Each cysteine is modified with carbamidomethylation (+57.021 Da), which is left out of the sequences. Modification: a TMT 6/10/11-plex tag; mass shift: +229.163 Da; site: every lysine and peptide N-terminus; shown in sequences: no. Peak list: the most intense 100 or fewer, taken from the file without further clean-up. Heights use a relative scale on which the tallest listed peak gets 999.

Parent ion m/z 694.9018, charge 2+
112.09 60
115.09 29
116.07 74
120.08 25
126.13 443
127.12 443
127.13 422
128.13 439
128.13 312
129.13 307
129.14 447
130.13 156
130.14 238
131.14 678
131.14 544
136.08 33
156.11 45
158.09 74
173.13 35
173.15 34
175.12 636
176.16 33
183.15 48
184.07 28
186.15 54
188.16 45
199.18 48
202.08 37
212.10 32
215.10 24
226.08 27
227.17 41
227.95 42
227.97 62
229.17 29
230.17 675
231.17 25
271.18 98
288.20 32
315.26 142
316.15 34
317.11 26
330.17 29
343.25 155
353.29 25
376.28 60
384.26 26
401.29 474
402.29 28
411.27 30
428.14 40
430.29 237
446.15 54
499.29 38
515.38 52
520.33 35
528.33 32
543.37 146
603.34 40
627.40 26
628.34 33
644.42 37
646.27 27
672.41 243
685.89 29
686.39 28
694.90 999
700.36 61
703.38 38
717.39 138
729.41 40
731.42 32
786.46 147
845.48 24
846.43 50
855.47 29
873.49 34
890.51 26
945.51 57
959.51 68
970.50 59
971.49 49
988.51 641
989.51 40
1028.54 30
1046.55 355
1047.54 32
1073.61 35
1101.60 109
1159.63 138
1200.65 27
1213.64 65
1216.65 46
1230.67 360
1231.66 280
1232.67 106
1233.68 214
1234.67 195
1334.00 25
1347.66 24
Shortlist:
1. LSIENSDLLR	very strong, 99%
Elemental formula: C57[13C]4H106N15[15N]O20; Monoisotopic mass: 1387.7874 Da; Precursor mass error: +1.2 ppm; Explained intensity: 80%; Observed mass: 1387.789 Da; Residues the ladder does not order: none
Peaks accounted for:
112.09 → imm R-NH3
126.13 → reporter
127.12 → reporter
127.13 → reporter
128.13 → reporter
128.13 → reporter
129.13 → reporter
129.14 → reporter
130.13 → reporter
130.14 → reporter
131.14 → reporter
131.14 → reporter
158.09 → y1-NH3
175.12 → y1
184.07 → int. NS-H2O
199.18 → int. LL-CO
202.08 → int. NS
227.17 → int. LL
230.17 → intact tag
231.17 → intact tag+i
271.18 → y2-NH3
288.20 → y2
315.26 → a1
316.15 → int. SDL
317.11 → int. NSD
330.17 → int. SIE
343.25 → b1
384.26 → y3-NH3
401.29 → y3
402.29 → y3+i
430.29 → b2
446.15 → int. ENSD
499.29 → y4-NH3
515.38 → a3
543.37 → b3
603.34 → y5
644.42 → a4
672.41 → b4
685.89 → precursor-H2O²⁺
686.39 → precursor-H2O²⁺+i
694.90 → precursor²⁺
700.36 → y6-NH3
717.39 → y6
786.46 → b5
846.43 → y7
855.47 → b6-H2O
873.49 → b6
959.51 → y8
970.50 → b7-H2O
971.49 → b7-NH3
988.51 → b7
989.51 → b7+i
1028.54 → y9-H2O
1046.55 → y9
1047.54 → y9+i
1073.61 → a8
1101.60 → b8

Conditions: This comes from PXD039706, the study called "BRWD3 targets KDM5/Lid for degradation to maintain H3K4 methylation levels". Sampled organism(s): Drosophila melanogaster. Conditions of this sample: material: embryos; time: 18-24 h after egg laying; extract: anti-HA immunoprecipitation; mixed conditions: BRWD3-HA IP and Oregon-R control IP, 3 replicates each. The proteins were cleaved with trypsin. Spectra were acquired by HCD fragmentation; the instrument was Orbitrap Fusion.